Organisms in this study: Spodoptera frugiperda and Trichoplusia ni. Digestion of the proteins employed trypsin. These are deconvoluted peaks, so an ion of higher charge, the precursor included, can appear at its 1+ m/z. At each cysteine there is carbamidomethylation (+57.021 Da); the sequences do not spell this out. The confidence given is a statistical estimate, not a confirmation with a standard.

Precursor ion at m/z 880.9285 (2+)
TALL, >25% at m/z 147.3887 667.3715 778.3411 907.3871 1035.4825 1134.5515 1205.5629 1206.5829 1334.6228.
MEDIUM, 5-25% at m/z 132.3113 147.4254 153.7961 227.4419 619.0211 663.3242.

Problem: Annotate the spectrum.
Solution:
663.32 y5
778.34 y6 +D
907.39 y7 +E
1035.48 y8 +K
1134.55 y9 +V
1334.62 y11 +EA

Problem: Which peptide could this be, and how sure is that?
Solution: LANQEAVKEDMDELR (prob. 99%)

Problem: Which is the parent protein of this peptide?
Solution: Uncharacterized protein LOC118277469 isoform X1 (LOC118277469, A0A9R0EX24, Spodoptera frugiperda), residues 5402 to 5416 (not unique: other genes encoding it, 2).